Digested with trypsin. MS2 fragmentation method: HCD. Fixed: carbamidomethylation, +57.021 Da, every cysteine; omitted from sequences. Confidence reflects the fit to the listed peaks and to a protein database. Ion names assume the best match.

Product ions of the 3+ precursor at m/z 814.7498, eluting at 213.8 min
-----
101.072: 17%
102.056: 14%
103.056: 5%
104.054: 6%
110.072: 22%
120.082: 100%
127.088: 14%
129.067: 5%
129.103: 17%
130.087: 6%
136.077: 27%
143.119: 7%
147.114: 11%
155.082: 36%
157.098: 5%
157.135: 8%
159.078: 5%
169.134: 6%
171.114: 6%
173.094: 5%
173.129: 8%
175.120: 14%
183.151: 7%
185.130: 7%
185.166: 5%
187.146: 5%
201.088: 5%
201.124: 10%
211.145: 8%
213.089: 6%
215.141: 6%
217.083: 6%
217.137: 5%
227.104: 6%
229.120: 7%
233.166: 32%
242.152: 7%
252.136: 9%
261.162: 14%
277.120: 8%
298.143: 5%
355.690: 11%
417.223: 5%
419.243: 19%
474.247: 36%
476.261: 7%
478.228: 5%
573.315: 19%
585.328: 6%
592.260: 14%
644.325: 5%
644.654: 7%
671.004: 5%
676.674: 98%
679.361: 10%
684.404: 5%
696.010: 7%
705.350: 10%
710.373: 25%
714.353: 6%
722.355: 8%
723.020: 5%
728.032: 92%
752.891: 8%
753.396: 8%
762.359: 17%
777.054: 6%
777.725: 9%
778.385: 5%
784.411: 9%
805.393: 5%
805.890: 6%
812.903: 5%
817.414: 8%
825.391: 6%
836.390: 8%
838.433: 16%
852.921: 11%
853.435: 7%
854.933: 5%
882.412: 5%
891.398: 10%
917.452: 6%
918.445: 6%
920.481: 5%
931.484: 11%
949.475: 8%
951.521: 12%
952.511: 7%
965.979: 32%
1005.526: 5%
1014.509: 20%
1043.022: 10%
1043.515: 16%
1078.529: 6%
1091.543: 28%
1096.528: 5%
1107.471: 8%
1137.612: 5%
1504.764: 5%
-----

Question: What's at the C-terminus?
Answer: It is arginine (R).

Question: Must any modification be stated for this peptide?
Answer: The answer is no.

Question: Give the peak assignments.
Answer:
175.120 y1
417.223 y4
474.247 y5
573.315 y6
710.373 y7
355.690 y7 2+
838.433 y8
951.521 y9
476.261 y9 2+
1137.612 y11
679.361 y13 2+
1504.764 y14
752.891 y14 2+
817.414 y15 2+
917.452 y17 2+
965.979 y18 2+
1014.509 y19 2+
1043.022 y20 2+
1091.543 y21 2+
728.032 y21 3+
777.054 y22 3+
261.162 b2
233.166 a2
252.136 internal PGP
298.143 internal PEA
101.072 Imm-Q
102.056 Imm-E
110.072 Imm-H
120.082 Imm-F
136.077 Imm-Y
753.396 y14 2+ iso1
1043.515 y20 2+ iso1

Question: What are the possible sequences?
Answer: {"LFPGPPEAEFGYSVLQHVGGGQR": 0.99}